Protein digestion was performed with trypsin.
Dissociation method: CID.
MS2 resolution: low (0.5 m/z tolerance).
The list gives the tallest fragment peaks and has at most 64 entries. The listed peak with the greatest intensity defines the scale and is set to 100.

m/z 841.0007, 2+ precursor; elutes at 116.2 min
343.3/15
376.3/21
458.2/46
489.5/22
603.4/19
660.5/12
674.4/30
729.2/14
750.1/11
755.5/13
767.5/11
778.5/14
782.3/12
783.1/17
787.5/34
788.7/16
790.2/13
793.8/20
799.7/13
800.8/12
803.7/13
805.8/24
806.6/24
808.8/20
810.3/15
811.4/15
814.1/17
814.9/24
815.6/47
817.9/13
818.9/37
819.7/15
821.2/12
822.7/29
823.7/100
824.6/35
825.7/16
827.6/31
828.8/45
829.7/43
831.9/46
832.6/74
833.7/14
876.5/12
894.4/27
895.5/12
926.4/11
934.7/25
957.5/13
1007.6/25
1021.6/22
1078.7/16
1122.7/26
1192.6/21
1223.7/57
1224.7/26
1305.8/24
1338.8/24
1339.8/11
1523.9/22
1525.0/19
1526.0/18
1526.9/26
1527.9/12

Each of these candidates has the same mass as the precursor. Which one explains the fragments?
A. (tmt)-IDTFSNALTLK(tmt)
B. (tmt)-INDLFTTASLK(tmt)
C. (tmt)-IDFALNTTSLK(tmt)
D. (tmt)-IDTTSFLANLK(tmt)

Answer: D

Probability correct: 99%
Identified fragments: 376.3 (y1+ +K(tmt)), 489.5 (y2+ +L), 603.4 (y3+ +N), 674.4 (y4+ +A), 787.5 (y5+ +L), 934.7 (y6+ +F), 1021.6 (y7+ +S), 1122.7 (y8+ +T), 1223.7 (y9+ +T), 1338.8 (y10+ +D), 343.3 (b1+ +(tmt)-I), 458.2 (b2+ +D), 660.5 (b4+ +TT), 894.4 (b6+ +SF), 1007.6 (b7+ +L), 1078.7 (b8+ +A), 1192.6 (b9+ +N), 1305.8 (b10+ +L), 876.5 (b6-H2O+), 831.9 (parent-H2O++), 895.5 (b6+ isotope), 1224.7 (y9+ isotope), 1339.8 (y10+ isotope)